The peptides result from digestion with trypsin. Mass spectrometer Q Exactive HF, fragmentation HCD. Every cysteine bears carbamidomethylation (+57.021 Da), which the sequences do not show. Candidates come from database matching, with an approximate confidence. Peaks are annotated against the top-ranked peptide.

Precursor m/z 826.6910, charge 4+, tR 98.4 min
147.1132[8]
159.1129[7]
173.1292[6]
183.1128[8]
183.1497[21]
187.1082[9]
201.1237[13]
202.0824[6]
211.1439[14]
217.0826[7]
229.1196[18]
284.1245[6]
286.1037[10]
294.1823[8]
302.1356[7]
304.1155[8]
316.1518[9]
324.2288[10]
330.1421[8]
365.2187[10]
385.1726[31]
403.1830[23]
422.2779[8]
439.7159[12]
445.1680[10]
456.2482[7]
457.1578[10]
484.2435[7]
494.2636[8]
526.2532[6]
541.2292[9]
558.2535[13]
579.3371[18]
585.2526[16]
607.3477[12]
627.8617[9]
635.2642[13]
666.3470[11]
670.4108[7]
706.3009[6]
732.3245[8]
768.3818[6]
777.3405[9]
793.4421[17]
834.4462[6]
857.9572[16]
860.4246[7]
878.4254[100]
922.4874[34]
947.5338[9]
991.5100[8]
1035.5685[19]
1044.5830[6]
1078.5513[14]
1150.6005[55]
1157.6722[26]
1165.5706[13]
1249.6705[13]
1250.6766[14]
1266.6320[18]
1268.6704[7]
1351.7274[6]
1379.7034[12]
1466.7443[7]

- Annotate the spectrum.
  y1 +K = 147.1132, y2 +F = 294.1823, y3 +K = 422.2779, y5 +ED = 666.3470, y7 +PD = 878.4254, y7++ = 439.7159, y8 +I = 991.5100, y9 +S = 1078.5513, y10 +S = 1165.5706, y11 +T = 1266.6320, y12 +L = 1379.7034, y23++ = 1268.6704, b2 +ID = 229.1196, b3 +S = 316.1518, b5 +NQ = 558.2535, b7 +PI = 768.3818, b16++ = 857.9572, y7-H2O = 860.4246, b5-NH3 = 541.2292, a2 = 201.1237, PII internal = 324.2288, SNQ internal = 330.1421, DSNQ internal = 445.1680, PDED internal = 457.1578, PDEDK internal = 585.2526, PDEDKF internal = 732.3245

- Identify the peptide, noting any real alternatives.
  1. IDSNQPIILEGIHGLNPILTSSIPDEDKFK	secure
Further peaks fit a co-eluting peptide: VSDTVDIESVLEAFK, 2+, precursor 826.43. Ions: b2 = 187.1082, b3 = 302.1356, y3 = 365.2187, b4 = 403.1830, y4 = 494.2636, y5 = 607.3477, y7 = 793.4421, y8 = 922.4874, y9 = 1035.5685, y10 = 1150.6005, y11 = 1249.6705